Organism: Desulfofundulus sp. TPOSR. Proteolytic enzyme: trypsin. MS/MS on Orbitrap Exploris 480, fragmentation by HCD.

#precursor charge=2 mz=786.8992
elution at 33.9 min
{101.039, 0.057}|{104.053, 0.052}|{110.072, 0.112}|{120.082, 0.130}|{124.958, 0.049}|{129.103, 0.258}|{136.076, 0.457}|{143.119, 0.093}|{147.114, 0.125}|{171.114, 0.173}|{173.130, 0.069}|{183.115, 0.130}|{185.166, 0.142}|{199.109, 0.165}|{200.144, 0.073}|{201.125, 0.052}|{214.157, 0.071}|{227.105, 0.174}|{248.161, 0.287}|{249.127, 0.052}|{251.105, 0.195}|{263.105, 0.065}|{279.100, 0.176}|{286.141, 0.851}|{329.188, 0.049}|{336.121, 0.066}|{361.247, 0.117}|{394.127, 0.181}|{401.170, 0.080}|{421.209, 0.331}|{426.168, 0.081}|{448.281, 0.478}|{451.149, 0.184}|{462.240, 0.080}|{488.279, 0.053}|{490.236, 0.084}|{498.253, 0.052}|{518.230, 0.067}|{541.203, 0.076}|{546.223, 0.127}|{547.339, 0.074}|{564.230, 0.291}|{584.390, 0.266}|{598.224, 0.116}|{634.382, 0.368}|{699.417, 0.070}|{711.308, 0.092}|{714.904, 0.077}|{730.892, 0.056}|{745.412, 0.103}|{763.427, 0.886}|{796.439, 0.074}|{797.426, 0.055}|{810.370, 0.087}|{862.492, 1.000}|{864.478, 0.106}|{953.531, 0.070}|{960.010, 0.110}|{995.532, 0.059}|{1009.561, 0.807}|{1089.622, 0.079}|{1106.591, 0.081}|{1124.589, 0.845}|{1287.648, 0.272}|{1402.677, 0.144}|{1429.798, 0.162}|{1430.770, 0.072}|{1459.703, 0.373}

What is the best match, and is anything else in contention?
LGDYDFVESVSITK (prob. 99%)

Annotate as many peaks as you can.
y8 = 862.49; y7 = 763.43; b3 = 286.14; y10 = 1124.59; y9 = 1009.56; y4 = 448.28; immonium Y = 136.08; y13 = 1459.70; y6 = 634.38; b5 = 564.23; y2 = 248.16; y11 = 1287.65; y1-H2O = 129.10; internal-DY-CO = 251.11; internal-GDYD = 451.15; internal-DYD = 394.13; internal-DY = 279.10; b2 = 171.11; y12 = 1402.68; internal-SI-H2O = 183.12; immonium F = 120.08; b5-H2O = 546.22; y1 = 147.11; y3 = 361.25; y7-H2O = 745.41; a2 = 143.12; b6 = 711.31; b7 = 810.37; y10-H2O = 1106.59; internal-YDF = 426.17; internal-SI-CO = 173.13; internal-GDY = 336.12; internal-DF = 263.11; internal-SI = 201.13